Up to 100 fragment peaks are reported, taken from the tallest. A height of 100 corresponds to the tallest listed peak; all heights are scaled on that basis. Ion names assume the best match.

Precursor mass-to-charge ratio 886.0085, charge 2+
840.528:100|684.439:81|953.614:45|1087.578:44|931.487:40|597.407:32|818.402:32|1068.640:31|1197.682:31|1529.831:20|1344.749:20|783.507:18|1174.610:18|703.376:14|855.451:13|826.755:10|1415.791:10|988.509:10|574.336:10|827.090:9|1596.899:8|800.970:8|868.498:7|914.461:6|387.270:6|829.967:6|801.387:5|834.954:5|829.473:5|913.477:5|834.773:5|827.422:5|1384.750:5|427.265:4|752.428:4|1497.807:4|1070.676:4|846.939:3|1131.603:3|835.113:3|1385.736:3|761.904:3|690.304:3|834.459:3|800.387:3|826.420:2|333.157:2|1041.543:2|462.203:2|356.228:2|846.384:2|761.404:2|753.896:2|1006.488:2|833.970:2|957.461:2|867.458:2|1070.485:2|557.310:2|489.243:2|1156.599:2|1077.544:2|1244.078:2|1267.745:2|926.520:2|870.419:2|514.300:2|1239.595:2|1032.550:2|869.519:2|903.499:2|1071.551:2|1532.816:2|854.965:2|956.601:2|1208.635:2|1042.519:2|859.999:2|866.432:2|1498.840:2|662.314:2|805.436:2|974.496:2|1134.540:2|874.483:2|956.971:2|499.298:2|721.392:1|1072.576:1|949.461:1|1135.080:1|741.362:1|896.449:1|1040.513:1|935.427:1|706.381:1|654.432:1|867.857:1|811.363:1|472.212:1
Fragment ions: y3 = 387.27 | y5 = 597.41 | y6 = 684.44 | y7 = 783.51 | y8 = 840.53 | y9 = 953.61 | y10 = 1068.64 | y11 = 1197.68 | y12 = 1344.75 | y13 = 1415.79 | y14 = 1529.83 | y15++ = 829.47 | b3 = 356.23 | b4 = 427.27 | b5 = 574.34 | b6 = 703.38 | b7 = 818.40 | b8 = 931.49 | b9 = 988.51 | b10 = 1087.58 | b11 = 1174.61 | b13 = 1384.75 | b15 = 1596.90 | b5-NH3 = 557.31 | b7-H2O = 800.39 | b8-H2O = 913.48 | b8-NH3 = 914.46 | b11-H2O = 1156.60 | internal-NAF = 333.16 | y15++ isotope = 829.97
Call: LKNAFEDIGVSPILVR, very high, 99%
Calculated mass: 1770.0040 Da
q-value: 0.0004
Measured neutral mass: 1770.002 Da

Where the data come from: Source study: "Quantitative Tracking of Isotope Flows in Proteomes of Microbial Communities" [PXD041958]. Recorded for this sample: organism: acid mine drainage microbial community; material: biofilm; time: time point 0; setting: laboratory bioreactor, 40 °C, aerobic. The proteins had been digested by trypsin. Fragmentation: CID; instrument: LTQ Orbitrap Velos.